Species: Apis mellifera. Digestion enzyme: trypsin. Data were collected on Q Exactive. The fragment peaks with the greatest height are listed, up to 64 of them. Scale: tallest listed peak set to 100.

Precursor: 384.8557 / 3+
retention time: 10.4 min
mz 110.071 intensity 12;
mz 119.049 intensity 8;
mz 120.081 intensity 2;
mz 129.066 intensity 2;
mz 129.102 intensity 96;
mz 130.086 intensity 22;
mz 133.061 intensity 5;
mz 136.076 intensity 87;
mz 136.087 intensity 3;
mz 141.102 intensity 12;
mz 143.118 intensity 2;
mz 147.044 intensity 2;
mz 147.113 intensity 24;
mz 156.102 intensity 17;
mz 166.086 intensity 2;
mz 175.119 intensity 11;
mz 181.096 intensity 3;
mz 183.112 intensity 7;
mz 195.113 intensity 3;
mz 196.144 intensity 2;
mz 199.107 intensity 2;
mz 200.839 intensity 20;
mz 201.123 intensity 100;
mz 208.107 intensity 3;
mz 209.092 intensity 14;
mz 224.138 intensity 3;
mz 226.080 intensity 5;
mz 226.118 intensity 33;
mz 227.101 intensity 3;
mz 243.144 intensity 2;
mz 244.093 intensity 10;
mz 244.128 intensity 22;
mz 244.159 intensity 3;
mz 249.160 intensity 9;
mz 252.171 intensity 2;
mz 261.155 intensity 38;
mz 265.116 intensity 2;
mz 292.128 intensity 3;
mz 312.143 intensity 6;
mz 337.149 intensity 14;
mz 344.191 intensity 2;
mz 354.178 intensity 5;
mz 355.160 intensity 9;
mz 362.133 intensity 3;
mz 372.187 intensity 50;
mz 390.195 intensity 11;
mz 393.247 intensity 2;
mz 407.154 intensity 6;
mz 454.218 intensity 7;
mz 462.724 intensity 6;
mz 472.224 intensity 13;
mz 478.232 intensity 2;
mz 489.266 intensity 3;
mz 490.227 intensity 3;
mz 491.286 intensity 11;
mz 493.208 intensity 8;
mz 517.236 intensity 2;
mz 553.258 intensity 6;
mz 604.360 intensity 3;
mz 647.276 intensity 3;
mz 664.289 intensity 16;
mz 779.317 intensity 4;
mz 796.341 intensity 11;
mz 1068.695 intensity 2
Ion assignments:
  147.113 y1
  261.155 y2
  390.195 y3
  553.258 y4
  796.341 y6
  462.724 y7 2+
  129.102 y1-H2O
  130.086 y1-NH3
  243.144 y2-H2O
  244.128 y2-NH3
  372.187 y3-H2O
  664.289 y5-NH3
  779.317 y6-NH3
  201.123 a2
  244.093 internal DQ
  292.128 internal QY
  407.154 internal DQY
  136.076 imm. Y
Candidates, best first:
* DIKDQYENK - 0.99
Molecular formula: C49H77N13O19 | Theoretical neutral mass: 1151.5459 Da | Mass error: -0.5 ppm | Matched intensity: 64% | Protein: Complex III subunit 9 (100578782, A0A7M7LT84) | Taxon: Apis mellifera | Measured neutral mass: 1151.545 Da